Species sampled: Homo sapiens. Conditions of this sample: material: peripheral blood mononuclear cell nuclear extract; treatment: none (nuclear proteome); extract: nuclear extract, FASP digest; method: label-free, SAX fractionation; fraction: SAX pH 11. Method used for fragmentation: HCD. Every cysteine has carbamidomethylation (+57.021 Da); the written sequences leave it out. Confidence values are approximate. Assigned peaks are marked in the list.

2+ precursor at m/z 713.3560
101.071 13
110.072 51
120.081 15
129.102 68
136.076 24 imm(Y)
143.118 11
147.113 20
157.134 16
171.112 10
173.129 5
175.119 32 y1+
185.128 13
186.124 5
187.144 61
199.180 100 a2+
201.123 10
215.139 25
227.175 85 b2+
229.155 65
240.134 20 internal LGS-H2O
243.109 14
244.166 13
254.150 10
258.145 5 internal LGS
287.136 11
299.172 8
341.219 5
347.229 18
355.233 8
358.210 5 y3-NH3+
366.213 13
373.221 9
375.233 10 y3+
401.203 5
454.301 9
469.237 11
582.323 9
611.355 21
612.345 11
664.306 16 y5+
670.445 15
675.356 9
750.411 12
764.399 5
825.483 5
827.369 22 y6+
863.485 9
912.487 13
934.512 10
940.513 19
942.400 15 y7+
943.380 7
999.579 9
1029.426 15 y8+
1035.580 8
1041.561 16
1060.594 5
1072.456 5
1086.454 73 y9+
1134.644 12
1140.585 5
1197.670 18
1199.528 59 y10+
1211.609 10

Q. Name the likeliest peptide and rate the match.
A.
  ILLGSDYCESIR (almost certain, 99%)

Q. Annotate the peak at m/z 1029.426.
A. The peak at m/z 1029.426 belongs to y8+, i.e. the last 8 residues (SDYCESIR), charge 1+.

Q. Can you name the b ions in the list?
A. b2.

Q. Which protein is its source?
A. Flap endonuclease 1 (FEN1, P39748), residues 228 to 239.

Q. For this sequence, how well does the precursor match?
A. The theoretical value, m/z 713.3558, yields a relative error of +0.3 ppm.